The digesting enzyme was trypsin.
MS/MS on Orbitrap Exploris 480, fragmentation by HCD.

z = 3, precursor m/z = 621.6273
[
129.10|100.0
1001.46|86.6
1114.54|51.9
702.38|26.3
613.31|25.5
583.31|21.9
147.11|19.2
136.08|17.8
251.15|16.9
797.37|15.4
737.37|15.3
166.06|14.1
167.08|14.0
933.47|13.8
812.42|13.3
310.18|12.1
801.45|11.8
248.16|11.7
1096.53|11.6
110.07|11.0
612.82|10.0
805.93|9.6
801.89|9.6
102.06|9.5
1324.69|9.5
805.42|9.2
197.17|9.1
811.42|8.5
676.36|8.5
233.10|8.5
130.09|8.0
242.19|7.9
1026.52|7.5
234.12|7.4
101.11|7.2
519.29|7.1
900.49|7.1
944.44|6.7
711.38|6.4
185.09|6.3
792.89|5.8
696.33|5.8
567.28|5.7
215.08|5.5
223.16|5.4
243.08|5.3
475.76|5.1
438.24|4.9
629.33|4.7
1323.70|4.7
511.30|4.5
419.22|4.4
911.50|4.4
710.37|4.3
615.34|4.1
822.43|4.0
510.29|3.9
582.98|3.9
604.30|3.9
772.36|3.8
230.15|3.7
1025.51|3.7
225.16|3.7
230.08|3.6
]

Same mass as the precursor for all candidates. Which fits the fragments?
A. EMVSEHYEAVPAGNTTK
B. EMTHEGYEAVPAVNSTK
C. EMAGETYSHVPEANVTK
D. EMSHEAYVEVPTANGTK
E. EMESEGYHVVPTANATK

Answer: E
b and y ion matches: 3 for A, 4 for B, 3 for C, 4 for D and 8 for E.

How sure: very high
Peak identities:
| m/z | ion |
|---|---|
| 147.11 | y1 |
| 248.16 | y2 |
| 702.38 | y7 |
| 801.45 | y8 |
| 519.29 | y10++ |
| 629.33 | y12++ |
| 737.37 | y14++ |
| 801.89 | y15++ |
| 129.10 | y1-H2O |
| 130.09 | y1-NH3 |
| 230.15 | y2-H2O |
| 510.29 | y10-H2O++ |
| 792.89 | y15-H2O++ |
| 243.08 | b2-H2O |
| 102.06 | a1 |
| 233.10 | a2 |
| 101.11 | Imm-K |
| 110.07 | Imm-H |
| 136.08 | Imm-Y |
Apparently also in the isolation window: KLGFTEEQYK, 2+, precursor 621.82. Ions: b2 242.19, y2 310.18, y3 438.24, y4 567.28, b6 676.36, y5 696.33, y6 797.37, b8 933.47, y7 944.44, y8 1001.46, b9 1096.53, y9 1114.54